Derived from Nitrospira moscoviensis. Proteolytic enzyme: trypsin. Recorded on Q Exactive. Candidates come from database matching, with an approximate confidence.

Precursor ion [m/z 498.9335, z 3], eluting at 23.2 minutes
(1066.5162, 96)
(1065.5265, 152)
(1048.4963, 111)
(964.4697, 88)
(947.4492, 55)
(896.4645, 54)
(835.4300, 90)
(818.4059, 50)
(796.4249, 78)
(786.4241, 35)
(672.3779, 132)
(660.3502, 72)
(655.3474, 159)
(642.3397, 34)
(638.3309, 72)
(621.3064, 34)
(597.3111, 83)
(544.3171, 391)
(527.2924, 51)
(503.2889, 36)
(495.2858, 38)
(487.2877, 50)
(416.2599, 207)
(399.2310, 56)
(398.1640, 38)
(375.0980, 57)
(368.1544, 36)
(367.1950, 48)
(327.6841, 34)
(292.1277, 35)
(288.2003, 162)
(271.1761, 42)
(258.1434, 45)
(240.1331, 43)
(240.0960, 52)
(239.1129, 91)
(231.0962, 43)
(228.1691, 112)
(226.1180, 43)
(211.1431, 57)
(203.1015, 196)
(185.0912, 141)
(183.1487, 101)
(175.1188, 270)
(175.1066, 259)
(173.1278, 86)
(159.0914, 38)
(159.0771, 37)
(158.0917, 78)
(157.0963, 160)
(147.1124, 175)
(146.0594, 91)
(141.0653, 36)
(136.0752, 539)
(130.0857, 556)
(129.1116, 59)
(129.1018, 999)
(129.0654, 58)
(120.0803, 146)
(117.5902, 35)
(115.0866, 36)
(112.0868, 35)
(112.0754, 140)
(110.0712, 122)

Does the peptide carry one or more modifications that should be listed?
No reportable modification.

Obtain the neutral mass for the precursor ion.
In daltons, 1493.779, from (m/z − 1.00728) × 3.

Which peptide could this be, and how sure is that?
TTVKTEYQQQLR (99%)

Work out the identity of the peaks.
[(112.0868, "imm. R-NH3"), (129.1116, "imm. R"), (136.0752, "imm. Y"), (158.0917, "y1-NH3"), (175.1066, "a2"), (175.1188, "y1"), (185.0912, "b2-H2O"), (203.1015, "b2"), (228.1691, "internal-VK"), (231.0962, "internal-TE"), (271.1761, "y2-NH3"), (288.2003, "y2"), (292.1277, "internal-YQ"), (399.2310, "y3-NH3"), (416.2599, "y3"), (527.2924, "y4-NH3"), (544.3171, "y4"), (597.3111, "y9++"), (638.3309, "y10-NH3++"), (642.3397, "b6-H2O"), (655.3474, "y5-NH3"), (660.3502, "b6"), (672.3779, "y5"), (818.4059, "y6-NH3"), (835.4300, "y6"), (947.4492, "y7-NH3"), (964.4697, "y7"), (1048.4963, "y8-NH3"), (1065.5265, "y8")]

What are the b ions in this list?
b2 and b6.

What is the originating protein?
Uncharacterized protein (NITMOv2_1184, A0A0K2G9I3), residues 2 to 13.

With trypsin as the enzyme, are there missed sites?
Number missed: 1, directly after K4.

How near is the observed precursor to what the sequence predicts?
Error -3.4 ppm vs. calculated m/z 498.9352.